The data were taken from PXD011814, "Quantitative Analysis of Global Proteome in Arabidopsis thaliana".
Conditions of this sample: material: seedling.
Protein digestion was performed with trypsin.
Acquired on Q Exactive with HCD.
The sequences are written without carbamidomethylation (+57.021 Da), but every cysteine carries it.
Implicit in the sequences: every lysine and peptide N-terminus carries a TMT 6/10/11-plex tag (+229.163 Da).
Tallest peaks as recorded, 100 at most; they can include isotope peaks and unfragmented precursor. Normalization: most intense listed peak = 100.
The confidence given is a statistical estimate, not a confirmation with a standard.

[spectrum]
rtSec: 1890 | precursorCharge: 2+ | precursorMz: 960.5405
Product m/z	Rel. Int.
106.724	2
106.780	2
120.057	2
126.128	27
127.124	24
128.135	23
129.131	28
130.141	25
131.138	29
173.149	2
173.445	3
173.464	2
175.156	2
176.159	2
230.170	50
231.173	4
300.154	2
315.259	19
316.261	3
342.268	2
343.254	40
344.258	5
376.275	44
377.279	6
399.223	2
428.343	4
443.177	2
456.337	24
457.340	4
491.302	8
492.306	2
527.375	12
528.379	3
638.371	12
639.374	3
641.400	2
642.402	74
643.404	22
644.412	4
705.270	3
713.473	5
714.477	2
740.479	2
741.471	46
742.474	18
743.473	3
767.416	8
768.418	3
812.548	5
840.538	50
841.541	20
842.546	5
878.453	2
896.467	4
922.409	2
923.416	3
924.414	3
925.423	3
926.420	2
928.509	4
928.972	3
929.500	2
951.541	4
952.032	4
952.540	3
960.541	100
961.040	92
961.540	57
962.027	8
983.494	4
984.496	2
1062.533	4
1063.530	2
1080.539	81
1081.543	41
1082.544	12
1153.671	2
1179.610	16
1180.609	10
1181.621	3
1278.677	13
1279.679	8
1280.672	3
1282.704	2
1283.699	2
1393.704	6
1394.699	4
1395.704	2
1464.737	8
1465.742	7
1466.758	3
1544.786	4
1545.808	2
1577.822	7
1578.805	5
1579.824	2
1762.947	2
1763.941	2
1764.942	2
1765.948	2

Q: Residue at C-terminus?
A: K = lysine.

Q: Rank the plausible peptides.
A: IIADVVPSEEFDK
Chance of being right: 99%

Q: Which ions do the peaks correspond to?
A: y1 +K at 376.28; y2 +D at 491.30; y3 +F at 638.37; y4 +E at 767.42; y6 +SE at 983.49; y7 +P at 1080.54; y8 +V at 1179.61; y9 +V at 1278.68; y10 +D at 1393.70; y11 +A at 1464.74; y12 +I at 1577.82; b1 +I at 343.25; b2 +I at 456.34; b3 +A at 527.38; b4 +D at 642.40; b5 +V at 741.47; b6 +V at 840.54; b9 +PSE at 1153.67; b10 +E at 1282.70; y5-H2O at 878.45; y7-H2O at 1062.53; a1 at 315.26; a2 at 428.34; a5 at 713.47; a6 at 812.55; p-H2O^2+ at 951.54; p^2+ at 960.54; int IAD at 300.15; int IADV at 399.22; int PSEE at 443.18; int PSEEFD at 705.27; cleaved tag at 230.17; tag reporter at 126.13; tag reporter at 127.12; tag reporter at 128.14; tag reporter at 129.13; tag reporter at 130.14; tag reporter at 131.14; cleaved tag M+1 at 231.17; a1 M+1 at 316.26; b1 M+1 at 344.26; y1 M+1 at 377.28; b2 M+1 at 457.34; y2 M+1 at 492.31; b3 M+1 at 528.38; y3 M+1 at 639.37; b4 M+1 at 643.40; b4 M+2 at 644.41; a5 M+1 at 714.48; b5 M+1 at 742.47; b5 M+2 at 743.47; y4 M+1 at 768.42; b6 M+1 at 841.54; b6 M+2 at 842.55; p^2+ M+1 at 961.04; p^2+ M+2 at 961.54; y6 M+1 at 984.50; y7-H2O M+1 at 1063.53; y7 M+1 at 1081.54; y7 M+2 at 1082.54; y8 M+1 at 1180.61; y8 M+2 at 1181.62; y9 M+1 at 1279.68; y9 M+2 at 1280.67; b10 M+1 at 1283.70; y10 M+1 at 1394.70; y10 M+2 at 1395.70; y11 M+1 at 1465.74; y11 M+2 at 1466.76

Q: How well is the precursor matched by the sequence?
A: Expected m/z 960.5401; deviation +0.4 ppm.